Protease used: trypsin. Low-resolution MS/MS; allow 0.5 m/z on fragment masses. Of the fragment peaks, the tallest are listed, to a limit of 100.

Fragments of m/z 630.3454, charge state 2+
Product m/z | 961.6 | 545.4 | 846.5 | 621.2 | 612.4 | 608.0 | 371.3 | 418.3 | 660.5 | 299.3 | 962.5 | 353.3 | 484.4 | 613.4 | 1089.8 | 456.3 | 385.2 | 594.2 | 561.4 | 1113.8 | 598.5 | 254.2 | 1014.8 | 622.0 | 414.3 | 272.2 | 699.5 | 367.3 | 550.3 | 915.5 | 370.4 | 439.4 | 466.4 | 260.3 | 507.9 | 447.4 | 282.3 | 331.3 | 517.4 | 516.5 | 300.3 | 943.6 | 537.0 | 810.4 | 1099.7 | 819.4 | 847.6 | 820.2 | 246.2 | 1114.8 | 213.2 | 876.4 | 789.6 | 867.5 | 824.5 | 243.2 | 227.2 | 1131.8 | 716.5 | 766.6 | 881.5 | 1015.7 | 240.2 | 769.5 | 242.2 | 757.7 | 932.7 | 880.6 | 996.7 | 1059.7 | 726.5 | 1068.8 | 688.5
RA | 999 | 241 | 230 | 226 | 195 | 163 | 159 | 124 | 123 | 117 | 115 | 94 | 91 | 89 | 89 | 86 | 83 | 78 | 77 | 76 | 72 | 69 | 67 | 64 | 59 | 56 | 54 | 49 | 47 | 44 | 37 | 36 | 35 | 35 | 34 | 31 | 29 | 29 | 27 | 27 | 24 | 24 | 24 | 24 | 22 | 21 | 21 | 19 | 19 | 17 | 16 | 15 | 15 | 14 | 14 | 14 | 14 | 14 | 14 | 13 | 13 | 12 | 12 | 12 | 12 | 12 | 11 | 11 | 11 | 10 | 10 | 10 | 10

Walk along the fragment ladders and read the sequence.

The neutral mass of the precursor (m/z 630.3454, 2+) is 1258.676 Da.

Start at 19.018 (water plus a proton) and follow the y series from the C-terminus:
y2 246.2: +227.2 = a gap consistent with A + R, or K/Q + V, or L/I + N
y? 561.4: +315.2 = a gap consistent with E + W
y? 660.5: +99.1 = V
y? 846.5: +186.0 = a gap consistent with W, or A + D, or E + G, or S + V
y? 961.6: +115.1 = D
y? 1089.8: +128.2 = K/Q
From the end of the y ladder to the whole peptide (MH+): 169.9 = L/I with the terminal +57.02

b series, read from the N-terminus, starting from a proton (1.007):
b? 299.3: +298.3 = a gap, not read here
b? 414.3: +115.0 = D
b? 699.5: +285.2 = a gap consistent with E + R, or V + W
b? 915.5: +216.0 = a gap consistent with D + T, or E + S
b? 1113.8: +198.3 = a gap consistent with P + T, or V + V
Delta (MH+ - H2O - last b): 127.9 = K/Q

Given the precursor mass, the b ion at 915.5 and the y ion at 246.2 break bonds that are 99.0 apart: V
Given the precursor mass, the b ion at 1113.8 and the y ion at 246.2 break bonds that are 99.3 apart: V

Sequence with mass gaps: (+57.02)-L(K/Q)D{186.0}V{216.0}VV(K/Q). Leu and Ile weigh the same, so both are written L.

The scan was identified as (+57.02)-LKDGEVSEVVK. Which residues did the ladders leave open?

Gap 186.0 -> GE (186.064)
Gap 216.0 -> SE (216.075)
Whole peptide: calculated 1258.677 Da, measured 1258.676.

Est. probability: 0.85
Peak assignments: y2 246.2; b2-NH3 282.3; b2 299.3; b3 414.3; y4-H2O 456.3; y10^2+ 545.4; y5 561.4; p-H2O^2+ 621.2; y6 660.5; b6 699.5; y8 846.5; y8 M+1 847.6; b8 915.5; y9-H2O 943.6; y9 961.6; y9 M+1 962.5; y10 1089.8; b10 1113.8; b10 M+1 1114.8